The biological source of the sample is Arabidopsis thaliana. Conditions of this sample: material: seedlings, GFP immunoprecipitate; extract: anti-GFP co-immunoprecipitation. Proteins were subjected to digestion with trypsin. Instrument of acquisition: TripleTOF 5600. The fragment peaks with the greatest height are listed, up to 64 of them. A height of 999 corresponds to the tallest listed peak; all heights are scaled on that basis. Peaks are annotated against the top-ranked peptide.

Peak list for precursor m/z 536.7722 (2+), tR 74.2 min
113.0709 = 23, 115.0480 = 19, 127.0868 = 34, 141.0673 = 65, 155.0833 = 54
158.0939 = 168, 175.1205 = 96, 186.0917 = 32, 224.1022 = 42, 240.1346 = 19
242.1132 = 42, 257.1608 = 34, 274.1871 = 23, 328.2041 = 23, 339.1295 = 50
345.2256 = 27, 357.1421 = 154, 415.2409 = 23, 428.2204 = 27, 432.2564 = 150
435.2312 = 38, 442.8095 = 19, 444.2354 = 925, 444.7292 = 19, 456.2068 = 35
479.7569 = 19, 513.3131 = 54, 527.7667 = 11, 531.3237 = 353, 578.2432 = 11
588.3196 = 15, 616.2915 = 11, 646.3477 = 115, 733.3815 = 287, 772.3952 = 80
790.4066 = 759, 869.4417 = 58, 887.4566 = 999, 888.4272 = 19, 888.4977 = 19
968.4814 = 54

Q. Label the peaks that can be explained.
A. 175.1205 -> y1 +R, 274.1871 -> y2 +V, 345.2256 -> y3 +A, 432.2564 -> y4 +S, 531.3237 -> y5 +V, 646.3477 -> y6 +D, 733.3815 -> y7 +S, 790.4066 -> y8 +G, 887.4566 -> y9 +P, 444.2354 -> y9^2, 479.7569 -> y10^2 +A, 257.1608 -> y2-NH3, 328.2041 -> y3-NH3, 513.3131 -> y5-H2O, 772.3952 -> y8-H2O, 869.4417 -> y9-H2O, 435.2312 -> y9-H2O^2, 158.0939 -> a2, 527.7667 -> parent-H2O^2, 127.0868 -> int PG-CO, 155.0833 -> int PG, 224.1022 -> int PGS-H2O, 242.1132 -> int PGS, 357.1421 -> int PGSD, 456.2068 -> int PGSDV

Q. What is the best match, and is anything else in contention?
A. NAPGSDVSAVR
Reliability: near certain

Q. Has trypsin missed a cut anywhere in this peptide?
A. None were missed.

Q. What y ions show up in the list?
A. y1, y2, y3, y4, y5, y6, y7, y8, y9 and y10.

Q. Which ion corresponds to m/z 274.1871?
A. That peak, m/z 274.1871, is y2: the last 2 residues (VR), charge 1+.